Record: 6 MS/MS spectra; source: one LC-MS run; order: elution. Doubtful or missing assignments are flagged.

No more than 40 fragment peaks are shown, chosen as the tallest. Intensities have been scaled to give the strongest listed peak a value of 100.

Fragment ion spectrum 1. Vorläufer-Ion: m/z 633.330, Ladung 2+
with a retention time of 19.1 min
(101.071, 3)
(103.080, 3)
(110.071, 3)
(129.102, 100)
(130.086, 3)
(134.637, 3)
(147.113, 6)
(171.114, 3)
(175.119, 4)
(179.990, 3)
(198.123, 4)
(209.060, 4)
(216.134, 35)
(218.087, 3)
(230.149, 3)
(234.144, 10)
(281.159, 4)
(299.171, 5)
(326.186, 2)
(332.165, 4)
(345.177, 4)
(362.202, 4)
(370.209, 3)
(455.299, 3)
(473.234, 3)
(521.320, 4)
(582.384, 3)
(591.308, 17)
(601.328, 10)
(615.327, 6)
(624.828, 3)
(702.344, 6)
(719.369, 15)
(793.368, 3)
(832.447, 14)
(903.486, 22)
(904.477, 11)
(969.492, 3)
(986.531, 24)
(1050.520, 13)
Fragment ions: Q immonium (101.07), y(1)-H2O+ (129.10), y(1)-NH3+ (130.09), y(1)+ (147.11), b(2)-H2O+ (198.12), b(2)+ (216.13), y(2)+ (234.14), b(3)-CH4SO+ (299.17), M[Oxidation]AI internal (332.17), y(3)-NH3+ (345.18), y(3)+ (362.20), b(4)-CH4SO+ (370.21), y(4)-NH3+ (473.23), y(5)+ (591.31), parent-CH4SO++ (601.33), y(6)-NH3+ (702.34), y(6)+ (719.37), y(7)+ (832.45), y(8)+ (903.49), y(9)-CH4SO+ (986.53), y(9)+ (1050.52)
Best candidate: SKM[Oxidation]AIQTQQSK (0.99)
Modified residues: oxidation on M3; Chemical formula: C51H92N16O19S; Stretches of unproven order: S1-K2, T7-Q8

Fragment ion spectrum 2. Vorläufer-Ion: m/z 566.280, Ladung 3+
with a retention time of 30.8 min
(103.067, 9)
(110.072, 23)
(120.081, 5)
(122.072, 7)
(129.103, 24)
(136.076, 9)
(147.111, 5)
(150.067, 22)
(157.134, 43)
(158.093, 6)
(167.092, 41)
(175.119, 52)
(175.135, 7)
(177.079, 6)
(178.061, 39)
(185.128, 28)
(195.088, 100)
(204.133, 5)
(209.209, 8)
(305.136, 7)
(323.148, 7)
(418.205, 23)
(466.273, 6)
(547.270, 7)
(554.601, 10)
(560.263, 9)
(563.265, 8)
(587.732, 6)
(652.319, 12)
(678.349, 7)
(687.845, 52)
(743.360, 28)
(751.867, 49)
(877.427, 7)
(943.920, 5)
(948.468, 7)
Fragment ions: H immonium (110.07), AL-CO internal (157.13), y(1)-NH3+ (158.09), a(2)+ (167.09), y(1)+ (175.12), b(2)-H2O+ (177.08), AL internal (185.13), b(2)+ (195.09), b(3)-H2O+ (305.14), b(3)+ (323.15), y(3)+ (418.21), y(14)+++ (547.27), y(9)++ (560.26), y(11)++ (652.32), y(12)++ (687.85), y(13)-NH3++ (743.36), y(13)++ (751.87)
Best candidate: GHQAALGLMERDQDR (0.90)
Modified residues: none; Chemical formula: C68H113N25O24S; Stretches of unproven order: A5-L6, G7-D12, Q13-D14

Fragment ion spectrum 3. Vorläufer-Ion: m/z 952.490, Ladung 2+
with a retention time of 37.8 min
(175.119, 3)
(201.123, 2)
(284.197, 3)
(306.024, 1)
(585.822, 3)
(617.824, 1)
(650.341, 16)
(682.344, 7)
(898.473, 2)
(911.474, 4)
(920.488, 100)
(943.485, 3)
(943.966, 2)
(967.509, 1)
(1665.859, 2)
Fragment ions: y(1)+ (175.12), b(3)+ (284.20), y(11)-CH4SO++ (585.82), y(11)++ (617.82), y(12)-CH4SO++ (650.34), y(12)++ (682.34), parent-CH4SO++ (920.49), parent-H2O++ (943.49), parent-NH3++ (943.97), b(17)-CH4SO+ (1665.86)
Best candidate: GILAADESVGTM[Oxidation]GNRLQR (0.60)

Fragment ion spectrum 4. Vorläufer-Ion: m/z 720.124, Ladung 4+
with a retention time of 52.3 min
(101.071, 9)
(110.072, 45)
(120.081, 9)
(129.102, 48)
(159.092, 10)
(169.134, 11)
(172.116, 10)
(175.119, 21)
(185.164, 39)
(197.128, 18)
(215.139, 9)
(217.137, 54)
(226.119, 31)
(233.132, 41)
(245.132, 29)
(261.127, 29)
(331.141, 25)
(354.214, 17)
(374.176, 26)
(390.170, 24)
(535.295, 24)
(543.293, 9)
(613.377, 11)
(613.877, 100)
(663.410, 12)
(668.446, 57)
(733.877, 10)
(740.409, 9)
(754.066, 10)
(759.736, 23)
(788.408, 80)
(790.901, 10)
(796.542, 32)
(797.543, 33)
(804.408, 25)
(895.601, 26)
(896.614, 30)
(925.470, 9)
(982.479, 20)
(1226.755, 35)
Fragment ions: Q immonium (101.07), H immonium (110.07), y(1)+ (175.12), b(2)-CH4SO+ (197.13), a(2)+ (233.13), b(2)+ (261.13), PQK internal (354.21), b(3)+ (390.17), y(16)++ (733.88), y(23)+++ (754.07), y(8)+ (788.41), y(17)++ (790.90), y(9)+ (925.47), y(10)+ (982.48)
Best candidate: M[Oxidation]LEIDPQKVNINGGAVSLGHPIGMSGAR (0.90)
Modified residues: oxidation on M1; Chemical formula: C122H205N37O39S2; Stretches of unproven order: M1-L2, I4-D5, P6-I11, G13-L18, P21-A27

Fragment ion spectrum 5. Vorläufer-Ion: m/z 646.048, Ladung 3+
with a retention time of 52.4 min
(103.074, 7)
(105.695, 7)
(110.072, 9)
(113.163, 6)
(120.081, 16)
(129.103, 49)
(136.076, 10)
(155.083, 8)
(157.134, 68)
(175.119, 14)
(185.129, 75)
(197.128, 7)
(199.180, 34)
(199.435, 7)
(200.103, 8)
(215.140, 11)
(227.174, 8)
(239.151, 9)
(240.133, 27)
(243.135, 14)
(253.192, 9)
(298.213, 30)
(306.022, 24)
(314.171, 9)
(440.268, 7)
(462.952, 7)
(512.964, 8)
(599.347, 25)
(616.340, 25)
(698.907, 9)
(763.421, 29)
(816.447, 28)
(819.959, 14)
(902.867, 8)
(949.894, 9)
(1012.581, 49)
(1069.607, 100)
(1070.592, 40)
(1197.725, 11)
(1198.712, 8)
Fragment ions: GP internal (155.08), a(2)+ (157.13), y(1)+ (175.12), b(2)+ (185.13), PV internal (197.13), LL-CO internal (199.18), AQ internal (200.10), LE-CO internal (215.14), LL internal (227.17), LE internal (243.14), b(3)+ (298.21), LEA internal (314.17), y(11)++ (599.35), y(5)+ (616.34), y(13)++ (698.91), y(14)++ (763.42), y(7)+ (816.45), y(15)++ (819.96), y(9)+ (1012.58), y(10)+ (1069.61)
Best candidate: ALLLEAQKGPVSLQEAIR (0.99)
Modified residues: none; Chemical formula: C86H150N24O26; Stretches of unproven order: A1-L2, A6-Q7, P10-V11, S12-L13, Q14-I17

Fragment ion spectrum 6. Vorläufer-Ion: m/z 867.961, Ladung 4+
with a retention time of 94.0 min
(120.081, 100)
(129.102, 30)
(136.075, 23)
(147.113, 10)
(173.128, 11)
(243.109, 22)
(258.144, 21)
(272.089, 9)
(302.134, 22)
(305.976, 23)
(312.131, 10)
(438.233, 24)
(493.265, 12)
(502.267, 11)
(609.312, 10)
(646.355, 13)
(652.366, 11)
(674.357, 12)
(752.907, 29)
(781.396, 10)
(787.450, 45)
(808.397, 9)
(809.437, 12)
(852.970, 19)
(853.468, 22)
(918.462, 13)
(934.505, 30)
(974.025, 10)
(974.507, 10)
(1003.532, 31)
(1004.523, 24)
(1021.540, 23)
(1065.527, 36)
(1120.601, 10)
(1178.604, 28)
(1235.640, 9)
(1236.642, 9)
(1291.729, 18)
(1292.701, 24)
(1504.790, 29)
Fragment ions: F immonium (120.08), y(1)-H2O+ (129.10), Y immonium (136.08), y(1)+ (147.11), NQ internal (243.11), y(2)-NH3+ (258.14), SVD internal (302.13), y(3)+ (438.23), y(13)+++ (502.27), b(10)-H2O++ (609.31), y(10)++ (646.36), y(5)+ (652.37), b(5)+ (674.36), y(13)++ (752.91), y(6)+ (781.40), b(6)+ (787.45), y(14)++ (809.44), y(15)++ (852.97), y(15)++ 13C (853.47), y(7)+ (918.46), b(7)+ (934.51), y(17)++ (974.03), b(17)-NH3++ (974.51), b(8)-H2O+ (1003.53), b(8)-NH3+ (1004.52), b(8)+ (1021.54), y(8)+ (1065.53), b(9)+ (1120.60), y(9)+ (1178.60), b(10)+ (1235.64), b(10)+ 13C (1236.64), y(10)+ (1291.73), y(13)+ (1504.79)
Best candidate: QFREILFSVDSSINQSIGGVILFHETLYQK (0.99)
Modified residues: none; Chemical formula: C159H246N40O47; Stretches of unproven order: Q1-I5, S11-I13, N14-Q15, G18-V20, T26-L27, Y28-Q29

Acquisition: Species of origin: Homo sapiens. Conditions of this sample: run type: fraction series; material: kidney cortex biopsy, pooled; fraction: gel slice 15. The protease here was trypsin. Spectrometer: Q Exactive HF.